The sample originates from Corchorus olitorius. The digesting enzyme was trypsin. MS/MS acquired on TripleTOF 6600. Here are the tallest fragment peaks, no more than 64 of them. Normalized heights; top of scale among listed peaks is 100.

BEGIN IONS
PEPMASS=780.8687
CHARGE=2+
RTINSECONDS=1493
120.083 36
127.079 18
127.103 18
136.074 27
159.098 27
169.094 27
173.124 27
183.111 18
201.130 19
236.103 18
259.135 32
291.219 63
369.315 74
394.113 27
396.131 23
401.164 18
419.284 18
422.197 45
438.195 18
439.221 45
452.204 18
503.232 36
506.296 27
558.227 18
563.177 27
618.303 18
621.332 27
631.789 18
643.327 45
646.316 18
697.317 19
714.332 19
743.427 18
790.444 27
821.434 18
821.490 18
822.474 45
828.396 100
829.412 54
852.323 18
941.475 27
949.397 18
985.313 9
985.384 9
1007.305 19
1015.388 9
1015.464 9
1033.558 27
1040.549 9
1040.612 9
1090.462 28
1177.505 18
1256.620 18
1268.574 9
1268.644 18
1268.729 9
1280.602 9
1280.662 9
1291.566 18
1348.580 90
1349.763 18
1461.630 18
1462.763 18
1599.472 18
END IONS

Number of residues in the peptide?
Peptide length = 15 residues.

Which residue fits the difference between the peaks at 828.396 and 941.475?
Delta = 113.079; match: leucine or isoleucine (L/I) (residue mass 113.084).

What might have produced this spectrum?
#1 VLGGGSC[+45.9877]LNAGFYTR (99%)

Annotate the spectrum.
439.221 [y3]; 643.327 [y5]; 714.332 [y6]; 828.396 [y7]; 941.475 [y8]; 1090.462 [y9]; 1177.505 [y10]; 1291.566 [y12]; 1348.580 [y13]; 1461.630 [y14]; 259.135 [y2-NH3]; 422.197 [y3-NH3]; 697.317 [y6-NH3]; 1268.574 [b13-NH3]; 120.083 [imm F]; 136.074 [imm Y]; 829.412 [y7 iso1]